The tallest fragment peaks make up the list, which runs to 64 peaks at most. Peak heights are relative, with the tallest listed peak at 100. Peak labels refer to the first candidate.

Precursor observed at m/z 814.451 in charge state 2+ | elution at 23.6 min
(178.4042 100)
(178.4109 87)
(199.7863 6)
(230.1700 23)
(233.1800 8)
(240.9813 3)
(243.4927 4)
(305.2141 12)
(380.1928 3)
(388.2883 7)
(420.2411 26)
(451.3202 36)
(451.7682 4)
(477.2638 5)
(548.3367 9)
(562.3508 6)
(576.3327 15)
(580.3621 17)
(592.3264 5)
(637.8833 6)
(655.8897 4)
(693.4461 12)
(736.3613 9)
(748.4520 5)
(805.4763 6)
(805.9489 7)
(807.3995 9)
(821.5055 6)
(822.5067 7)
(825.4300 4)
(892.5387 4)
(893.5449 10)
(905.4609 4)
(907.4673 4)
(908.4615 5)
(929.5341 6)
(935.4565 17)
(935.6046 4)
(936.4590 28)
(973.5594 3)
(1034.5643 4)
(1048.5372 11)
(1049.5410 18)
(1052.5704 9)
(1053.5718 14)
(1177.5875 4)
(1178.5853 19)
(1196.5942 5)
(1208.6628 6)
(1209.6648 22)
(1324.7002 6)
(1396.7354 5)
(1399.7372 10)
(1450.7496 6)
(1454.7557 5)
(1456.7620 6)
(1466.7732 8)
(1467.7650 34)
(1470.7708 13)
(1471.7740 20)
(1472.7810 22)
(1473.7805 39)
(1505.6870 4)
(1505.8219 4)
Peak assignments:
mz,ion
451.32,y1
420.24,b1
935.46,b6
580.36,y2
576.33,b3
693.45,y3
305.21,intact tag
1048.54,b7
807.40,b5
548.34,a3
1052.57,y6
736.36,b4
1208.66,y8
821.51,y4
562.35,y2-H2O
477.26,b2
1177.59,b8
1034.56,y6-H2O
892.54,y5
907.47,a6
Sequences that fit: {"[TMTpro]-DGVC[Carbamidomethyl]AQIEK[TMTpro]": "99%"}
Elemental formula: C57[13C]14H120N14[15N]4O22S
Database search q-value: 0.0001
Organism: Homo sapiens
Precursor neutral mass: 1626.887 Da
Order taken from the database: none

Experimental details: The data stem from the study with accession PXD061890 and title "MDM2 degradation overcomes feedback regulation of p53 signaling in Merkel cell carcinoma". The sample analysed here came from Homo sapiens. The protease used was trypsin. Instrument and fragmentation method: Orbitrap Fusion Lumos, HCD.